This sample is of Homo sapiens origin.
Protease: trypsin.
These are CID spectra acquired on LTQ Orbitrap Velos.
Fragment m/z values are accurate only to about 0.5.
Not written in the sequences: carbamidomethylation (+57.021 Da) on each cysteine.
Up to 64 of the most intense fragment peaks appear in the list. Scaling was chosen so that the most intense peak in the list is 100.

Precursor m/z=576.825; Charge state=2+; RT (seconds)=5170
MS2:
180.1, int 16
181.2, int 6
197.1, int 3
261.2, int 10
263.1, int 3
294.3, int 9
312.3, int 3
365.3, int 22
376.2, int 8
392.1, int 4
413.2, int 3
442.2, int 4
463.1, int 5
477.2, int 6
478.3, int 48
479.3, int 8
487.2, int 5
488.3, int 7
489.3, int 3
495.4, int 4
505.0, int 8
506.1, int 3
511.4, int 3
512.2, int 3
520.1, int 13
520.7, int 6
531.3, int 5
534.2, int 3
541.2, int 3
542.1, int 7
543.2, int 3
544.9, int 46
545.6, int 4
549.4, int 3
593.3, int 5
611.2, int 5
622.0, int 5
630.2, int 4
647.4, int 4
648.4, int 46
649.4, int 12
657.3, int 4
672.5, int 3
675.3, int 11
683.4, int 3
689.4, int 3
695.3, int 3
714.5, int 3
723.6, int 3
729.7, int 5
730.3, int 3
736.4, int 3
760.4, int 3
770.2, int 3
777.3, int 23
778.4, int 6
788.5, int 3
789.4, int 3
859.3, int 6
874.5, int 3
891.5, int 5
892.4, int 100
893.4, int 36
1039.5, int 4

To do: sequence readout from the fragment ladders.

Precursor: m/z 576.825; charge: 2+; neutral mass: 1151.635 Da.

Here is the y series, read from the C-terminus and starting from water plus a proton (19.018):
y2 294.3: +275.3 = a gap (could be C(+57.02) + D, or F + K/Q, or K/Q + M(+15.99), in either order)
y3 365.3: +71.0 = A
y4 478.3: +113.0 = L/I
y6 648.4: +170.1 = a gap (could be A + V, or G + L/I, in either order)
y7 777.3: +128.9 = E
y8 892.4: +115.1 = D
y9 1039.5: +147.1 = maybe F, or M(+15.99)
From the last y ion up to MH+: 113.1 = L/I

Take a proton (1.007) as the start and read the b series from the N-terminus:
b2 261.2: +260.2 = a gap (could be E + M, or F + L/I, or L/I + M(+15.99), or P + Y, in either order)
b3 376.2: +115.0 = D
b? 675.3: +299.1 = a gap (could be L/I + W, in either order)
b? 788.5: +113.2 = L/I
b? 859.3: +70.8 = A
Between the last b ion and the whole peptide (MH+ - H2O): 275.3 = a gap (could be C(+57.02) + D, or F + K/Q, or K/Q + M(+15.99), in either order)

Together the steps give L<gap 147.1>DE<gap 170.1>LA<gap 275.3>, with each open stretch written as its mass. L = Leu or Ile.

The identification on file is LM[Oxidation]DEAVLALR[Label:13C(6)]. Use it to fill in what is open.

Gap 147.1 -> M[Oxidation] (147.035)
Gap 170.1 -> AV (170.106)
Gap 275.3 -> LR[Label:13C(6)] (275.205)
Calculated mass 1151.632 Da; observed 1151.635 Da.

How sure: 0.99
Annotation:
| m/z | ion |
|---|---|
| 892.4 | y(8) |
| 478.3 | y(4) |
| 648.4 | y(6) |
| 893.4 | y(8) 13C |
| 777.3 | y(7) |
| 365.3 | y(3) |
| 520.1 | y(9)^2 |
| 649.4 | y(6) 13C |
| 675.3 | b(6) |
| 261.2 | b(2) |
| 294.3 | y(2) |
| 479.3 | y(4) 13C |
| 376.2 | b(3) |
| 859.3 | b(8) |
| 477.2 | a(4) |
| 778.4 | y(7) 13C |
| 487.2 | b(4)-18 |
| 1039.5 | y(9) |
| 657.3 | b(6)-18 |
| 788.5 | b(7) |
| 874.5 | y(8)-18 |